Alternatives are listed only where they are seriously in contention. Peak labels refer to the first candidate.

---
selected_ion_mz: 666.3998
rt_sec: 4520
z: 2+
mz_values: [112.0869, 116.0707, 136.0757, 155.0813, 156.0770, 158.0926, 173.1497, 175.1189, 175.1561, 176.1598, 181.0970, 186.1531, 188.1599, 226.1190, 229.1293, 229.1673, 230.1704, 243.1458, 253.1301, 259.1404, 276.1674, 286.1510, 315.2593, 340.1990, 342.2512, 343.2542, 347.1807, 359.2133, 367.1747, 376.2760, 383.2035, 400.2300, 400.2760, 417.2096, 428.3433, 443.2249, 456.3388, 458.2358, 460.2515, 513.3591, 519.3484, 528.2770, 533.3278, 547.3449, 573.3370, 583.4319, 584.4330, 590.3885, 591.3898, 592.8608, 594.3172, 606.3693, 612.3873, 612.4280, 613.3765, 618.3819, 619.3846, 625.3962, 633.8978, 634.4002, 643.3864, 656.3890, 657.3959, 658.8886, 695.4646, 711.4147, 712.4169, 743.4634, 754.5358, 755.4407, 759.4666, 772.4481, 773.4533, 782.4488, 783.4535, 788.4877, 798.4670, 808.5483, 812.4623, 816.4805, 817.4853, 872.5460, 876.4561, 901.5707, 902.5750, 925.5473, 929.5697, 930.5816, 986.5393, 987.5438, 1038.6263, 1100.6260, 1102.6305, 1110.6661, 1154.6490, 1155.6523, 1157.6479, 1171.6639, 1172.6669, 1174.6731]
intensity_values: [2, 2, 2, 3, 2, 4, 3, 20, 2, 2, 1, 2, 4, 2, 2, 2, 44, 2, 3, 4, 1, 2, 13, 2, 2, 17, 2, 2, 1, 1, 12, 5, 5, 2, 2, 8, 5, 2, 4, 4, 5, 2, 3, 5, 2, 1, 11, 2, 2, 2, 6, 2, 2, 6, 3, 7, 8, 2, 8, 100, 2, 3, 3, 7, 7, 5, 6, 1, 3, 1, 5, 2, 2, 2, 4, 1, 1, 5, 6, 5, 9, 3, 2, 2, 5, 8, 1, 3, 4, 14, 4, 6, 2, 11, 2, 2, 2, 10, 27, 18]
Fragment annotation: 175.1189 y1 +R, 276.1674 y2 +T, 460.2515 y4 +PS, 573.3370 y5 +I, 876.4561 y8 +GVM(+15.99), 343.2542 b1 +(+229.16)-L, 456.3388 b2 +L, 513.3591 b3 +G, 612.4280 b4 +V, 759.4666 b5 +M(+15.99), 872.5460 b6 +I, 158.0926 y1-NH3, 259.1404 y2-NH3, 443.2249 y4-NH3, 755.4407 y7-CH4SO, 812.4623 y8-CH4SO, 925.5473 y9-CH4SO, 695.4646 b5-CH4SO, 808.5483 b6-CH4SO, 1038.6263 b8-H2O, 315.2593 a1, 428.3433 a2, 584.4330 a4, 634.4002 precursor-CH4SO^2, 657.3959 precursor-H2O^2, 112.0869 imm(R-NH3), 230.1704 intact tag
Putative peptide: (+229.16)-LLGVM(+15.99)IPSTR
Confidence: very high
Formula: C56[13C]4H107N14[15N]O16S; Precursor mass error: +0.4 ppm; Matched intensity: 49%; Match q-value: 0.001; Observed mass: 1330.785 Da; Order not fixed by the main ion series: P7-S8

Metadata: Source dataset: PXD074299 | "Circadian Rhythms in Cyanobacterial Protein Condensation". Origin (species): Synechococcus elongatus PCC 7942 = FACHB-805. Recorded for this sample: strain: PCC 7942; time: dusk; extract: insoluble pellet fraction. Peptides were produced with trypsin as the protease. MS2 spectra: HCD, acquired on Orbitrap Fusion Lumos.